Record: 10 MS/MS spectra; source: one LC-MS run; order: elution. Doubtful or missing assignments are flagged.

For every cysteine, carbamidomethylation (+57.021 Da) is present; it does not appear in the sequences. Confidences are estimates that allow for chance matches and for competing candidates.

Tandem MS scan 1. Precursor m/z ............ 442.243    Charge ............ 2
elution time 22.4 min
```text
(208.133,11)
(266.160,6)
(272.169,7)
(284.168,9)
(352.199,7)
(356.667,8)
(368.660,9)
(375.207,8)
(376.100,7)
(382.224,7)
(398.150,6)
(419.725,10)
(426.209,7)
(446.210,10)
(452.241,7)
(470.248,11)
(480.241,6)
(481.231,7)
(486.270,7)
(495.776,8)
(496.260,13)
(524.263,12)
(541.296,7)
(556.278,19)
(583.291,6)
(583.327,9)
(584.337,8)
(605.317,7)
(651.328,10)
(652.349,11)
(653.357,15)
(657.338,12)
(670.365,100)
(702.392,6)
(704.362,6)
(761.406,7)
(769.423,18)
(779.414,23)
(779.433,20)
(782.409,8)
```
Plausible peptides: {"NVSIWHK": "very strong, 99%"}
Molecular formula: C41H62N12O10
Calculated monoisotopic mass: 882.4712 Da
Interpreted peaks:
mz,ion
670.37,y5
769.42,y6
470.25,y3
652.35,y5-H2O
284.17,y2
583.33,y4
583.29,b5-NH3

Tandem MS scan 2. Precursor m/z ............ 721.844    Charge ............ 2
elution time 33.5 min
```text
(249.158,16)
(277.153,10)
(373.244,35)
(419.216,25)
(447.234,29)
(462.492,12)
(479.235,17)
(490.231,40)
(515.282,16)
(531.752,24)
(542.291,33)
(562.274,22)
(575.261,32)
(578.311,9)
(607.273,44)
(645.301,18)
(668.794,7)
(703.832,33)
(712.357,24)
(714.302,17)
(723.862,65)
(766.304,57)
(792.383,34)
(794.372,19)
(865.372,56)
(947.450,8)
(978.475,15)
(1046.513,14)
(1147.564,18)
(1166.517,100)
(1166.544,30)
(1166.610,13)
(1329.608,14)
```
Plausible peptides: {"IYSTLVCENSEK": "strong, 90%"}
Molecular formula: C61H99N15O23S
Calculated monoisotopic mass: 1441.6759 Da
Interpreted peaks:
mz,ion
766.30,y6
865.37,y7
575.26,y10-NH3(2+)
1166.54,y10
531.75,y9-NH3(2+)
249.16,a2
978.48,y8
1329.61,y11
277.15,b2
578.31,b5

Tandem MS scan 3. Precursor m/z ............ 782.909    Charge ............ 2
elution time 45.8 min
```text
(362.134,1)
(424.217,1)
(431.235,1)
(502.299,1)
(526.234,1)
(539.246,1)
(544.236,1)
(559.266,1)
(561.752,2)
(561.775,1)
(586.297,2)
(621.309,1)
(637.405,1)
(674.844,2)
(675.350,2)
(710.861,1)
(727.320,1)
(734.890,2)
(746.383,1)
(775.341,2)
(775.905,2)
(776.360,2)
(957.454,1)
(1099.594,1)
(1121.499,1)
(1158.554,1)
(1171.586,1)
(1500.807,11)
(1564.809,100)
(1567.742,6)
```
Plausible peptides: {"AM[Oxidation]RPSETFNAIIAK": "weak, 60%"}
Interpreted peaks:
mz,ion
1564.81,prec
1121.50,b10
559.27,b5

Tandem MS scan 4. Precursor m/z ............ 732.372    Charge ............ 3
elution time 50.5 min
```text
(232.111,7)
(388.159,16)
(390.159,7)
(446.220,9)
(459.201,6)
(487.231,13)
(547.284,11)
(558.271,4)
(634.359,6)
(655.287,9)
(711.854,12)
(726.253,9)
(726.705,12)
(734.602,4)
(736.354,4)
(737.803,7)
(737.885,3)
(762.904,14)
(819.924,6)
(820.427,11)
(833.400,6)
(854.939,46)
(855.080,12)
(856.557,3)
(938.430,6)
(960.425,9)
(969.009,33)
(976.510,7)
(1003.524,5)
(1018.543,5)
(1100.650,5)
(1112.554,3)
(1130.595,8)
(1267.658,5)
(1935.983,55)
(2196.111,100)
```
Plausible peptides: {"CVQVADQLTDNRVHGVLDR": "weak, 60%"}
Interpreted peaks:
mz,ion
1935.98,y17
854.94,y15(2+)
388.16,b3
487.23,b4
726.71,prec-NH3(3+)
655.29,b6-H2O
232.11,a2
558.27,b5

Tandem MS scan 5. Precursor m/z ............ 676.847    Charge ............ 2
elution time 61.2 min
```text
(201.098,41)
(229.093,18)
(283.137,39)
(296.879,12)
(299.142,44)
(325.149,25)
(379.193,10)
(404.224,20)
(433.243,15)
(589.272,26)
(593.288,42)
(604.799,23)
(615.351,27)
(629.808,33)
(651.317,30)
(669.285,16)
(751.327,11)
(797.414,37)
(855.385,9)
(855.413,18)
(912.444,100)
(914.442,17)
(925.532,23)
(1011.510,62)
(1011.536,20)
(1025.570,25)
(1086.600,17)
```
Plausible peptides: {"NNIVDYINYPK": "strong, 90%"}
Molecular formula: C62H93N15O19
Calculated monoisotopic mass: 1351.6772 Da
Interpreted peaks:
mz,ion
912.44,y7
1011.51,y8
201.10,a2
797.41,y6
325.15,b3-NH3
229.09,b2

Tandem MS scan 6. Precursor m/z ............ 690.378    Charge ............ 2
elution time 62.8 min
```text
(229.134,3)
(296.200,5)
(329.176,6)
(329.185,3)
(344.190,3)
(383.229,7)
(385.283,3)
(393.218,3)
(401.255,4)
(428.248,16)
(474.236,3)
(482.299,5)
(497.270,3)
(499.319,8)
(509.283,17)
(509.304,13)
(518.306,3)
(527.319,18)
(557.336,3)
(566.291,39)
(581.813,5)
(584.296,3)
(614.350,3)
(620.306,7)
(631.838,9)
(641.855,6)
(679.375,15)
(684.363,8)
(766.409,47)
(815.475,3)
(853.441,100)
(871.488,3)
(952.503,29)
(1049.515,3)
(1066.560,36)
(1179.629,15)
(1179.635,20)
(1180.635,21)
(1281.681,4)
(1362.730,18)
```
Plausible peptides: {"VTLNVSSIGFQSK": "very strong, 99%"}
Molecular formula: C61H102N16O20
Calculated monoisotopic mass: 1378.7456 Da
Interpreted peaks:
mz,ion
853.44,y8
766.41,y7
566.29,y5
1066.56,y10
952.50,y9
1180.64,y11 M+1
1179.64,y11
527.32,b5
428.25,b4
679.38,y6
509.30,b5-H2O
631.84,y12-H2O(2+)
581.81,y11-NH3(2+)
296.20,b3-H2O
614.35,b6
344.19,y3-H2O
871.49,b9

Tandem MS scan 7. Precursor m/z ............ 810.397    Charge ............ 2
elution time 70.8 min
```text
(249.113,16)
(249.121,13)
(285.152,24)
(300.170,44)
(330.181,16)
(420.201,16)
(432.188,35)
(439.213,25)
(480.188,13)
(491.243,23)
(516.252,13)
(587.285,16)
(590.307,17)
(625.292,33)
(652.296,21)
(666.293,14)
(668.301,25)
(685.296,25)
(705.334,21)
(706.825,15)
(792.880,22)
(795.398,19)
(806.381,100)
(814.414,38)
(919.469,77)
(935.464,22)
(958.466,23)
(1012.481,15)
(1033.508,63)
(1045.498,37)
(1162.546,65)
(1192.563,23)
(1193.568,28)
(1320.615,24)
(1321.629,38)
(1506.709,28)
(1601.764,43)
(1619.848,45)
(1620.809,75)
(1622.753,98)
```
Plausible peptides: {"LWSAENITDVANMR": "very strong, 99%"}
Molecular formula: C69H110N20O23S
Calculated monoisotopic mass: 1618.7773 Da
Interpreted peaks:
mz,ion
806.38,y7
919.47,y8
1162.55,y10
1033.51,y9
300.17,b2
1321.63,y12 M+1
814.41,b7
1506.71,y13
1320.62,y12
491.24,y4
705.33,y6
652.30,y12-NH3(2+)
590.31,y5
420.20,y3
587.29,b5
1012.48,b9-H2O

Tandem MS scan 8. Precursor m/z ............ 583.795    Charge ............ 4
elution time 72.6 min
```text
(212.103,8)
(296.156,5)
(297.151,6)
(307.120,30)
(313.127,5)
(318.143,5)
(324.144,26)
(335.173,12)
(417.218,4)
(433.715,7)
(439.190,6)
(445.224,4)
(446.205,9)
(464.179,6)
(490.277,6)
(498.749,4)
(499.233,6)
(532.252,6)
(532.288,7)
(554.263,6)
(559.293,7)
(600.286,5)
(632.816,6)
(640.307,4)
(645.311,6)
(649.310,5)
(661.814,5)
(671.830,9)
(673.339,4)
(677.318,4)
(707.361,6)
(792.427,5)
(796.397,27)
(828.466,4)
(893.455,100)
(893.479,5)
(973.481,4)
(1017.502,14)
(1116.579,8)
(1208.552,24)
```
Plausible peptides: {"WHPEKPYGMTLVPGGSFIMGK": "weak, 60%"}
Interpreted peaks:
mz,ion
893.46,y9
796.40,y8
324.14,b2
335.17,y3
446.21,PGGSF internal
212.10,PGG internal
661.81,b11-H2O(2+)
318.14,y3-NH3
296.16,a2

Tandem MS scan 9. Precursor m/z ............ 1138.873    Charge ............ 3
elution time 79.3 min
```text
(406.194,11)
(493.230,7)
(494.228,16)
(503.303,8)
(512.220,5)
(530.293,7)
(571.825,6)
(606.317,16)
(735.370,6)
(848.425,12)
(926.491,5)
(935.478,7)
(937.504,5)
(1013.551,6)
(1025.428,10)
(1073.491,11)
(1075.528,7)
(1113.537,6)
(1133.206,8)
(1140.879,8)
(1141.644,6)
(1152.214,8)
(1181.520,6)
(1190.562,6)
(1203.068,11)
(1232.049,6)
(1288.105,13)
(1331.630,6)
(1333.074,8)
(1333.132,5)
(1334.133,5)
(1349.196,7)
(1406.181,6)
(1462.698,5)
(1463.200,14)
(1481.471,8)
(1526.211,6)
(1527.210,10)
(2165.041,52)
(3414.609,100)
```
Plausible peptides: {"TVYEIFSLNDLTCYYDFEKSPGATPQDIK": "strong, 90%"}
Molecular formula: C155H228N34O51S
Calculated monoisotopic mass: 3413.6013 Da
Interpreted peaks:
mz,ion
3414.61,prec
606.32,b5
1288.11,y22(2+)
848.43,y15(2+)
1133.21,prec-NH3(3+)
493.23,b4
935.48,b8-H2O
1331.63,y23(2+)
1526.21,y26(2+)
735.37,b6-H2O
1141.64,y11
926.49,y9

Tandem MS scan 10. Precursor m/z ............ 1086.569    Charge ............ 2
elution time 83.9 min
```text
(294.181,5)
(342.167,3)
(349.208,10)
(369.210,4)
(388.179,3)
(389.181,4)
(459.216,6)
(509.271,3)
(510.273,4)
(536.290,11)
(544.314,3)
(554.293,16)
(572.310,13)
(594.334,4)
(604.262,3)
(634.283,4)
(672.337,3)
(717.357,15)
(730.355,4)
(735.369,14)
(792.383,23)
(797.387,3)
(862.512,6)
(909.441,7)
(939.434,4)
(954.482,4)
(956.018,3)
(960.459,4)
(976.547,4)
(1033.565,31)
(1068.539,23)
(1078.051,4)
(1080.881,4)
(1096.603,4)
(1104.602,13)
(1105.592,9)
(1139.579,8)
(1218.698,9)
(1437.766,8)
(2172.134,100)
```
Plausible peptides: {"GATASALYGYLAGNGVLMITTK": "strong, 90%"}
Molecular formula: C97H158N24O30S
Calculated monoisotopic mass: 2171.1296 Da
Interpreted peaks:
mz,ion
2172.13,prec
1033.57,y10
792.38,b9
1068.54,b11
554.29,b7-H2O
717.36,b8-H2O
735.37,b8
572.31,b7
1104.60,y11
349.21,y3
1437.77,y14
1139.58,b12
862.51,y8
459.22,b6
1078.05,prec-NH3(2+)
976.55,y9
388.18,b5

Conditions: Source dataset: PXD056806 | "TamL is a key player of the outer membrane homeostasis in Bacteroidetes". Sampled organism(s): Flavobacterium johnsoniae. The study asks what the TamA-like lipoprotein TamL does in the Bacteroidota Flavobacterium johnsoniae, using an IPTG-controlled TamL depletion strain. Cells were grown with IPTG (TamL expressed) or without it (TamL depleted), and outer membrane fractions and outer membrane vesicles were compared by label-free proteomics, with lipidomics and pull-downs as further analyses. Experimental condition: medium: CYE medium. Peptides were generated by digestion with trypsin. Run on timsTOF Pro.